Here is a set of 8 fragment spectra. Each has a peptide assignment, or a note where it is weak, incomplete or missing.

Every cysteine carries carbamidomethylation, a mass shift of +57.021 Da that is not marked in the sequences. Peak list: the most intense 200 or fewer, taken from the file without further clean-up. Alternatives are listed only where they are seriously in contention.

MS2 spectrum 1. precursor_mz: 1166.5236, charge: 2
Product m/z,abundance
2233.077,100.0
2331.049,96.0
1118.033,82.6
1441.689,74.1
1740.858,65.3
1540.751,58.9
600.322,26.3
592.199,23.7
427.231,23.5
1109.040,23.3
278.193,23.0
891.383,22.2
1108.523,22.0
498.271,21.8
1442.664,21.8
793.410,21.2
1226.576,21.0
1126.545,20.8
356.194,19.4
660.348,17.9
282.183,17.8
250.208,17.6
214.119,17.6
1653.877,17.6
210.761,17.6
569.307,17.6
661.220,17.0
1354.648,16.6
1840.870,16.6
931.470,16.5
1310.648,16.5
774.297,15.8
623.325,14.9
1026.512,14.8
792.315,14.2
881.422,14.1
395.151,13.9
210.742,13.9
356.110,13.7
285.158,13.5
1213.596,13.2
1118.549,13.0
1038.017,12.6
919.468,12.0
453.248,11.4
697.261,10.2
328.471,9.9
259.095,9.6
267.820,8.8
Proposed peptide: HGS(ph)MVSLVSGASGYSATSTSSFK(+4) [0.90]
Mods: phosphorylation on S3 and a SILAC label on K23 | Formula: C95H147[2H]4N26O38PS | Mass error: -2.8 ppm | Share of listed intensity explained: 33% | Species: Homo sapiens
Peak assignments: 660.35 y(6), 919.47 y(9), 1226.58 y(12), 1354.65 y(14), 1441.69 y(15), 1540.75 y(16), 1740.86 y(18), 592.20 b(5), 792.32 b(7), 891.38 b(8), 395.15 b(4)-H3PO4, 661.22 b(6)-H2O, 774.30 b(7)-H2O, 793.41 b(8)-H3PO4

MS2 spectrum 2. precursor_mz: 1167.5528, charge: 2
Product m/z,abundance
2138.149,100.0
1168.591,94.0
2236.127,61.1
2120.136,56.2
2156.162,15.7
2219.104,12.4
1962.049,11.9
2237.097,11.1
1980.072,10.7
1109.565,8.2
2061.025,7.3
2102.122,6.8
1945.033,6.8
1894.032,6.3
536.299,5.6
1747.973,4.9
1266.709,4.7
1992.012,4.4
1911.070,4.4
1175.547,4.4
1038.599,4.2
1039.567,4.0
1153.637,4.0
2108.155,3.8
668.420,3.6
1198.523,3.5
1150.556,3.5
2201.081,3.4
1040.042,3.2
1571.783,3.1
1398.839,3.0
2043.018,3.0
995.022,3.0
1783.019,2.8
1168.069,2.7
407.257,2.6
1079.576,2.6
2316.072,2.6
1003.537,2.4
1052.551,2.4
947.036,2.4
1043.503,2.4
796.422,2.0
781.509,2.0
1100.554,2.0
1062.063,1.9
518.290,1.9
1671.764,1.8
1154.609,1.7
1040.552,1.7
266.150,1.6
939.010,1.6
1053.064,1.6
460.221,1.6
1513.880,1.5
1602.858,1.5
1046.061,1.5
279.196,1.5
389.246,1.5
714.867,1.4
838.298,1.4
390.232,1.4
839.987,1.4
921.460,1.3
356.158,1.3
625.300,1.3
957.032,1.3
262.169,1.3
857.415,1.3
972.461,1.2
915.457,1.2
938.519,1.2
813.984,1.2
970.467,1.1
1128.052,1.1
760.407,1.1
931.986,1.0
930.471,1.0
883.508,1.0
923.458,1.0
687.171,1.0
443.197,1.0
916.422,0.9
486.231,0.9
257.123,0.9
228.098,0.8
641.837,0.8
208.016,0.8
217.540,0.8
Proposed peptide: S(ph)ASQS(ph)SLDK(+4)LDQELK(+4)EQQK(+4) [0.40]; S(ph)ASQSS(ph)LDK(+4)LDQELK(+4)EQQK(+4) [0.35]; SAS(ph)QS(ph)SLDK(+4)LDQELK(+4)EQQK(+4) [0.05]; SAS(ph)QSS(ph)LDK(+4)LDQELK(+4)EQQK(+4) [0.05]
The peaks do not settle the modification site.
Species: Homo sapiens
Peak assignments (top candidate): 279.20 y(2), 407.26 y(3), 536.30 y(4), 668.42 y(5), 781.51 y(6), 1038.60 y(8), 1153.64 y(9), 1266.71 y(10), 1398.84 y(11), 1513.88 y(12), 813.98 y(13)^2+, 262.17 y(2)-NH3, 389.25 y(3)-H2O, 390.23 y(3)-NH3, 518.29 y(4)-H2O, 1783.02 y(15)-H3PO4, 931.99 y(15)-H2O^2+, 1911.07 y(16)-H3PO4, 1992.01 y(16)-NH3, 1040.04 y(17)-NH3^2+, 228.10 b(3)-H3PO4, 356.16 b(4)-H3PO4, 838.30 b(8)-H3PO4, 1198.52 b(11)-H3PO4, 915.46 b(16)-H3PO4^2+, 1043.50 b(18)-H3PO4^2+, 1040.55 y(17)-NH3^2+ isotope

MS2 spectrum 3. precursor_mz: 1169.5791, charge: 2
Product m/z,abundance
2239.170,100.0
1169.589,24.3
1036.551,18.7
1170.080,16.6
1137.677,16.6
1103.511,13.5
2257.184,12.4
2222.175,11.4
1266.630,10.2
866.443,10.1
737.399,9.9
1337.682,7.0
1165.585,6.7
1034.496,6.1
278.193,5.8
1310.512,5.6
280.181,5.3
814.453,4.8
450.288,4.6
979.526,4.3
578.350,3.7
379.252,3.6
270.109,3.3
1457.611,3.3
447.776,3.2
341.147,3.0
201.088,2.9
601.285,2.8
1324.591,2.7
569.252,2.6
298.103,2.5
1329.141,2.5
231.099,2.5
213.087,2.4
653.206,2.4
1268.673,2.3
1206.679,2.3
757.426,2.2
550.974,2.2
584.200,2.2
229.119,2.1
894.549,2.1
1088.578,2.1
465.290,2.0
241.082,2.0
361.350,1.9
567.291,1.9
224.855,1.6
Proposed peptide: R(+6)ETYYLSDS(ph)PLLGPPVGEPR(+6) [0.90]
Mods: a heavy SILAC label on R1, phosphorylation on S9 and a heavy SILAC label on R20 | Formula: C89[13C]12H157N26O35P | Mass error: -0.4 ppm | Share of listed intensity explained: 25% | Species: Homo sapiens
Peak assignments: 278.19 y(2), 757.43 y(7), 814.45 y(8), 1137.68 y(11), 1034.50 b(8), 1103.51 b(9)-H3PO4, 1169.59 precursor^2+, 1170.08 precursor^2+ isotope

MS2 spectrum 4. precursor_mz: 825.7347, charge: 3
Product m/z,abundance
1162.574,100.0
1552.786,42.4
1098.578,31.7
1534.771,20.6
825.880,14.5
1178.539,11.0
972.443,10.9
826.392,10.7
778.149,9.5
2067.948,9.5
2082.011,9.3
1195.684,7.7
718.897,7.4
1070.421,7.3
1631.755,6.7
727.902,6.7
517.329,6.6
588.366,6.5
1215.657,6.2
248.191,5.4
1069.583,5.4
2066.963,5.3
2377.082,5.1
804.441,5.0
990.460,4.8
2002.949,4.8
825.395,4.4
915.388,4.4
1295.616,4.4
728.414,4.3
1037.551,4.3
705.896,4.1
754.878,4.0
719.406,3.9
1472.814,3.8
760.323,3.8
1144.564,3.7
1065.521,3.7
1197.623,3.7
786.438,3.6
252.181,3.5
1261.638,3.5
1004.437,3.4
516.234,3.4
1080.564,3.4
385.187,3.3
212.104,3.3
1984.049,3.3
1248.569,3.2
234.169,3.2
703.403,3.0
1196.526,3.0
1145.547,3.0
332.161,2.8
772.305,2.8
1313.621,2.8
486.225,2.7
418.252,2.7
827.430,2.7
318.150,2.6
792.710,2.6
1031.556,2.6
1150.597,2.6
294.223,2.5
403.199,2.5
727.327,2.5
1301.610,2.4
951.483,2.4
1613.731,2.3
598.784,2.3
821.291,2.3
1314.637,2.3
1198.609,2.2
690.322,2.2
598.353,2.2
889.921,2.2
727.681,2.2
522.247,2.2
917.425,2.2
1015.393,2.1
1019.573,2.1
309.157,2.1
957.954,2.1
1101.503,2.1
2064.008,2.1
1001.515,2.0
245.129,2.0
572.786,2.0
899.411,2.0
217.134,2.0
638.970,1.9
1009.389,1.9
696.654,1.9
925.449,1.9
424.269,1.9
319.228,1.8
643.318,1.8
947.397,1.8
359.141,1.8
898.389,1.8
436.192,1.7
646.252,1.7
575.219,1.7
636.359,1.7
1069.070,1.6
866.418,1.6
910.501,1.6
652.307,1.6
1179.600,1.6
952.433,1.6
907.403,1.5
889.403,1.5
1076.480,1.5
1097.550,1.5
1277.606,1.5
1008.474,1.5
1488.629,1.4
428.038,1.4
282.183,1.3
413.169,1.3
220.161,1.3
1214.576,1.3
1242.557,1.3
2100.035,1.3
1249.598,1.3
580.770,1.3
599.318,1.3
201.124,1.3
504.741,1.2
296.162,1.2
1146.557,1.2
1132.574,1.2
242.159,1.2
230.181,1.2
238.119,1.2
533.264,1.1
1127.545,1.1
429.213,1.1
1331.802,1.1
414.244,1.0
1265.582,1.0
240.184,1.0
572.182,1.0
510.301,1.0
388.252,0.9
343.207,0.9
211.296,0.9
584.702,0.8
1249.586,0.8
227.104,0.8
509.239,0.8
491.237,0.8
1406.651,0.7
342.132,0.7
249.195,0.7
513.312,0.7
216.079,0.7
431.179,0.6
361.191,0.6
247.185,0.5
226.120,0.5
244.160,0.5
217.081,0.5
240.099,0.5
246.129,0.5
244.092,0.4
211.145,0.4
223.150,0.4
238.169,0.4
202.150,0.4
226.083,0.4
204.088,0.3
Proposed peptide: VSK(+4)S(ph)PSPASTSTVPNM(ox)TDAPTAPK(+4) [0.70]; VS(ph)K(+4)SPSPASTSTVPNM(ox)TDAPTAPK(+4) [0.15]; VSK(+4)SPS(ph)PASTSTVPNM(ox)TDAPTAPK(+4) [0.05]
The peaks do not settle the modification site.
Species: Homo sapiens
Peak assignments (top candidate): 248.19 y(2), 517.33 y(5), 588.37 y(6), 703.40 y(7), 804.44 y(8), 951.48 y(9), 1065.52 y(10), 533.26 y(10)^2+, 1162.57 y(11), 1261.64 y(12), 792.71 y(23)^3+, 319.23 b(3), 486.23 b(4), 1214.58 b(12), 1313.62 b(13), 230.18 y(2)-H2O, 786.44 y(8)-H2O, 1098.58 y(11)-CH4SO, 1144.56 y(11)-H2O, 1145.55 y(11)-NH3, 572.79 y(11)-H2O^2+, 388.25 b(4)-H3PO4, 652.31 b(6)-H2O, 1008.47 b(10)-H2O, 504.74 b(10)-H2O^2+, 598.78 b(12)-H2O^2+, 1215.66 b(13)-H3PO4, 1295.62 b(13)-H2O, 359.14 internal-PNM(ox), 646.25 internal-PNM(ox)TDA, 249.20 y(2) isotope, 1146.56 y(11)-NH3 isotope

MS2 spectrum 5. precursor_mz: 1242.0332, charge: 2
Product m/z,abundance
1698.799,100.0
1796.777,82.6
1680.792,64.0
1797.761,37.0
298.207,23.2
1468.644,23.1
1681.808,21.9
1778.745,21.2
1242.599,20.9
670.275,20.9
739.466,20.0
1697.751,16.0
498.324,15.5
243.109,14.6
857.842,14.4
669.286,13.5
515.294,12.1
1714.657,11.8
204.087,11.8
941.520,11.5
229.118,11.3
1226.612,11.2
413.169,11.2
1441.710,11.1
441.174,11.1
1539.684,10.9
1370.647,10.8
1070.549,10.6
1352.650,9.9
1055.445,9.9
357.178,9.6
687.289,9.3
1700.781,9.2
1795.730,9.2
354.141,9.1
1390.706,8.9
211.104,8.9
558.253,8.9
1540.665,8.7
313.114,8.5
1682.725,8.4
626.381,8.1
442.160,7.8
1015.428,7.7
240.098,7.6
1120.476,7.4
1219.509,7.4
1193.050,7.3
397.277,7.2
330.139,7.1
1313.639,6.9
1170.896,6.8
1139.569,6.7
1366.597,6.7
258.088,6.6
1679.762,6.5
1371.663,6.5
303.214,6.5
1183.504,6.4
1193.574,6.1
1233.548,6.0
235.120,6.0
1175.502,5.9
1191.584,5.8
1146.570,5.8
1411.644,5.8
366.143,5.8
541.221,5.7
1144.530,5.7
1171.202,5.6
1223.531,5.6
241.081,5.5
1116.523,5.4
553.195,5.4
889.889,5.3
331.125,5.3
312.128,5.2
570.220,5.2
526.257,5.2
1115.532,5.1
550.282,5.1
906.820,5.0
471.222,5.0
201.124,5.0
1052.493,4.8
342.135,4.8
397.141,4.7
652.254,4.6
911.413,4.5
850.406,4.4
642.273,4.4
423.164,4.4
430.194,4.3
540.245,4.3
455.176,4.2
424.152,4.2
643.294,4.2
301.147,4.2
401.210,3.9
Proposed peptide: VEQNSEPCAGSSS(ph)ESDLQTVFK(+4) [0.45]; VEQNSEPCAGSS(ph)SESDLQTVFK(+4) [0.35]; VEQNSEPCAGS(ph)SSESDLQTVFK(+4) [0.10]; VEQNSEPCAGSSSES(ph)DLQTVFK(+4) [0.05]
The peaks do not settle the modification site.
Species: Homo sapiens
Peak assignments (top candidate): 298.21 y(2), 397.28 y(3), 498.32 y(4), 626.38 y(5), 739.47 y(6), 941.52 y(8), 1411.64 y(12), 1468.64 y(13), 1539.68 y(14), 1796.78 y(16), 229.12 b(2), 357.18 b(3), 471.22 b(4), 558.25 b(5), 687.29 b(6), 1015.43 b(9), 1226.61 y(11)-H3PO4, 1313.64 y(12)-H3PO4, 1441.71 y(14)-H3PO4, 1698.80 y(16)-H3PO4, 1778.75 y(16)-H2O, 889.89 y(16)-H2O^2+, 1055.45 y(19)-NH3^2+, 1183.50 y(21)-H2O^2+, 211.10 b(2)-H2O, 540.25 b(5)-H2O, 541.22 b(5)-NH3, 669.29 b(6)-H2O, 670.28 b(6)-NH3, 201.12 a(2), 1193.05 precursor-H3PO4^2+, 243.11 internal-QN, 312.13 internal-QNS-H2O, 313.11 internal-NSE-H2O, 330.14 internal-QNS, 331.13 internal-NSE

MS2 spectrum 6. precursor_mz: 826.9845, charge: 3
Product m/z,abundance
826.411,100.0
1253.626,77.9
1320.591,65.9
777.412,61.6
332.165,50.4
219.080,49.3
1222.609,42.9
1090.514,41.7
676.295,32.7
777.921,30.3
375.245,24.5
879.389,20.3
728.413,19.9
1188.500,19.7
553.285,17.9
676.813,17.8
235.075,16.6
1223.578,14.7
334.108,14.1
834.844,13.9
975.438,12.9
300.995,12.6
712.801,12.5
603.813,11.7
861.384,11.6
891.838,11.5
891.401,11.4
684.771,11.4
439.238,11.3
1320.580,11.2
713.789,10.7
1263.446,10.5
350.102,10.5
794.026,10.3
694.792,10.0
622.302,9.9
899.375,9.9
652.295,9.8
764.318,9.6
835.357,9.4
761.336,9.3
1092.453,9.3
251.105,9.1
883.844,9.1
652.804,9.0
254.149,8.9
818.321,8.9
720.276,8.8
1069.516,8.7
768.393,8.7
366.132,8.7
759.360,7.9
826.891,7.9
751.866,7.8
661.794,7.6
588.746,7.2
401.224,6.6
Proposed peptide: SMDSYLNQSYGM(ox)DNHS(ph)GGGGGSR(+6) [0.90]
Mods: oxidation on M12, phosphorylation on S16 and a heavy SILAC label on R23 | Formula: C88[13C]6H142N31O42PS2 | Mass error: +0.3 ppm | Share of listed intensity explained: 12% | Species: Homo sapiens
Peak assignments: 439.24 y(5), 553.29 y(7), 720.28 y(8), 891.84 y(17)^2+, 219.08 b(2), 334.11 b(3), 622.30 y(8)-H3PO4, 759.36 y(9)-H3PO4

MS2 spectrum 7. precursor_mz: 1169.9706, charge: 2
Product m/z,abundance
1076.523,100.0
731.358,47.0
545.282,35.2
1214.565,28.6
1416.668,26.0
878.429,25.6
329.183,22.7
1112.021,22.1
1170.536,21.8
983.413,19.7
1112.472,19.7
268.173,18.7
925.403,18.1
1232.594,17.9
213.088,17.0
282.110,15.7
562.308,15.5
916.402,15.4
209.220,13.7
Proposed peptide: LGSPDSTS(ph)PSSS(ph)PTFWNYSR(+6) [0.30]; LGS(ph)PDSTSPSSS(ph)PTFWNYSR(+6) [0.30]; LGSPDS(ph)TSPSSS(ph)PTFWNYSR(+6) [0.10]
The peaks do not settle the modification site.
Peak assignments (top candidate): 268.17 y(2), 545.28 y(4), 731.36 y(5), 878.43 y(6), 1076.52 y(8), 1232.59 y(10)-H3PO4, 1416.67 y(12)-H3PO4, 213.09 internal-PD

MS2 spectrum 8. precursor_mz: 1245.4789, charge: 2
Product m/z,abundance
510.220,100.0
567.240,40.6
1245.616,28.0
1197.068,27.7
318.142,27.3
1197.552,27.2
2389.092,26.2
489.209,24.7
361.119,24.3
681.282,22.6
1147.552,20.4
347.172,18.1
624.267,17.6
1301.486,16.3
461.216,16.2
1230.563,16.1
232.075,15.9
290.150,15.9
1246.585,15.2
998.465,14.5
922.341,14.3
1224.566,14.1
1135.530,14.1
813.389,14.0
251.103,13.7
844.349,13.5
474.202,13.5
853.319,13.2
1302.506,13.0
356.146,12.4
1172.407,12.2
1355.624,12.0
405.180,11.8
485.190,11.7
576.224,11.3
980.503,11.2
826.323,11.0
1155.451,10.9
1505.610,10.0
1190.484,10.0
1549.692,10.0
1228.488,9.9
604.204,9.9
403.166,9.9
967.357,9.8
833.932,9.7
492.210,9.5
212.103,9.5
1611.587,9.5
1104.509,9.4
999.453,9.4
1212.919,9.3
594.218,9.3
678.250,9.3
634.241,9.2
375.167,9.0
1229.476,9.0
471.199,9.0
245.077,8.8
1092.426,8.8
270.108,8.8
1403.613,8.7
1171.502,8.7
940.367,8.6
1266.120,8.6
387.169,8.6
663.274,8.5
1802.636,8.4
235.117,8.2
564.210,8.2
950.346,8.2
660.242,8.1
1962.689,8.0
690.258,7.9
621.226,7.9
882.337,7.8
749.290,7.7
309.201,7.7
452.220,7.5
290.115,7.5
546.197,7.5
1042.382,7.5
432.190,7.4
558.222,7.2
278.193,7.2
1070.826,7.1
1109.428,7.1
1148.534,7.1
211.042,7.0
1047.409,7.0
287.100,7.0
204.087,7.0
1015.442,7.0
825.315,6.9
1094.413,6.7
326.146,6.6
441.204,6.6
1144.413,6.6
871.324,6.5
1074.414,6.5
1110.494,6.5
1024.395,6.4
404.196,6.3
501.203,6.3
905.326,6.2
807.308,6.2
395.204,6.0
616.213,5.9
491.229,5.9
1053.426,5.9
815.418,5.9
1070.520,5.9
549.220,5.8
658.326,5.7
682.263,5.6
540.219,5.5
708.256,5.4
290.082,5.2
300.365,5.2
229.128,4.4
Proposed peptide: GSYGGGDGGYNGFGGDGGNYGGGPGYSS [0.90]
Mods: none | Formula: C105H136N30O42 | Mass error: +0.2 ppm | Share of listed intensity explained: 28% | Species: Homo sapiens | Specificity: one end was not made by the enzyme
Peak assignments: 356.15 y(3), 510.22 y(5), 567.24 y(6), 624.27 y(7), 681.28 y(8), 844.35 y(9), 1301.49 y(15), 1505.61 y(17), 594.22 b(7), 708.26 b(9), 871.32 b(10), 1042.38 b(12), 492.21 y(5)-H2O, 663.27 y(8)-H2O, 940.37 y(10)-H2O, 290.12 b(3)-H2O, 690.26 b(9)-H2O, 853.32 b(10)-H2O, 967.36 b(11)-H2O, 1024.40 b(12)-H2O, 1228.49 b(14)-H2O, 212.10 internal-GGP, 287.10 internal-GGGD, 375.17 internal-GPGY, 405.18 internal-PGYS

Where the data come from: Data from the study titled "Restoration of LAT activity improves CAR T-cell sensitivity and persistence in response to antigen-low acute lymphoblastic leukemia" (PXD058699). The sample under study is from Homo sapiens. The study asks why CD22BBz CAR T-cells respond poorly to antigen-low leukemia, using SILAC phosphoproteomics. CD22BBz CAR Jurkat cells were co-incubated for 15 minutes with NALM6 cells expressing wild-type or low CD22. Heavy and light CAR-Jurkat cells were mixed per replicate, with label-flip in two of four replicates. The digest was prepared with trypsin. Measured on Q Exactive HF-X. Multiply charged fragments may be listed at their singly charged m/z, since the data were charge-deconvoluted.